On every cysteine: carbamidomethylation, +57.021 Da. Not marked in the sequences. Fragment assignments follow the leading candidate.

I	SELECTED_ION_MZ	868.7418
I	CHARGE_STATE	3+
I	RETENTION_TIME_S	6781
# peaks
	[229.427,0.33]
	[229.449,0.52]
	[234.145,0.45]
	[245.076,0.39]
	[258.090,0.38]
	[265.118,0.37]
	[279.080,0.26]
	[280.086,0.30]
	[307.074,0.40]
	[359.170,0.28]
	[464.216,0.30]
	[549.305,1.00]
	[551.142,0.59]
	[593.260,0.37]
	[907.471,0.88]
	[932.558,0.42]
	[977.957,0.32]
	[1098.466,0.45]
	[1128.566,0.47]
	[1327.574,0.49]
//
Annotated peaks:
ion	m/z
int(PFN)	359.170
y(4)	464.216
b(5)	549.305
y(5)	593.260
b(8)	907.471
y(9)	1098.466
y(11)	1327.574
Peptide: SLKGYPFNPCLTQDNYLEMEGK [90%]
Modifications: only the fixed ones
Chemical formula: C115H174N28O37S2
Calculated mass: 2603.2036 Da
Precursor error: -0.0 ppm
Precursor neutral mass: 2603.204 Da
Order not fixed by the main ion series: S1-Y5, P6-N8, P9-L11, T12-Q13, D14-L17, M19-K22

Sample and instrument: Biological source: Caenorhabditis elegans. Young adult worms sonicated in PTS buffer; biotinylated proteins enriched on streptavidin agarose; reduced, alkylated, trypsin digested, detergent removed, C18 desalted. The sample: material: whole animals, neuronal proteins labelled by TurboID; genotype: pan-neuronal pkc-1(A160E) gain of function; pan-neuronal TurboID; time: young adult; extract: streptavidin-enriched proteins, total peptides. Digest: trypsin. Acquisition: HCD on Q Exactive HF.